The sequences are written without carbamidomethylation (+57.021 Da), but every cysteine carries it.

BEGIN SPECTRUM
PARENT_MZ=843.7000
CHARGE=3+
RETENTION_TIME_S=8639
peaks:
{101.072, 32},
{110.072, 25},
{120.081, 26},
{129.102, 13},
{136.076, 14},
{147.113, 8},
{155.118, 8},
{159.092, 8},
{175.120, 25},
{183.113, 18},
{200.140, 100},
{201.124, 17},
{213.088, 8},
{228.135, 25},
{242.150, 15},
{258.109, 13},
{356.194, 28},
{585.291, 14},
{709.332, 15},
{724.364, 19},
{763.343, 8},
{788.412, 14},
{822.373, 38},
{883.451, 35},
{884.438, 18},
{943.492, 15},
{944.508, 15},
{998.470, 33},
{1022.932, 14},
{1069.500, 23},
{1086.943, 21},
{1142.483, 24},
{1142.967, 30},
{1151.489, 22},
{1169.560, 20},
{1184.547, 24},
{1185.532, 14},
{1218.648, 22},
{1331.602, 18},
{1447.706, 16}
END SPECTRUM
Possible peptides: {"NLQEEMEEGHFDADGNYFLNR isolated at M+1": "90%"}
Calculated monoisotopic mass: 2527.0710 Da; Cleavages seen: 9 of 20; Species: Homo sapiens; Measured neutral mass: 2528.078 Da (M+1 peak)
Peak labels:
imm. Q 101.072
imm. H 110.072
imm. F 120.081
imm. Y 136.076
y1 175.120
a2 200.140
b2 228.135
int LQ 242.150
int QE 258.109
b3 356.194
y13²⁺ 763.343
y7 883.451
y8 998.470
y9 1069.500
y18²⁺ 1086.943
y19-NH3²⁺ 1142.483
y10 1184.547
y11 1331.602

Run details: The sample is from Homo sapiens. Experimental condition: material: cell line. Fragmentation was carried out by HCD.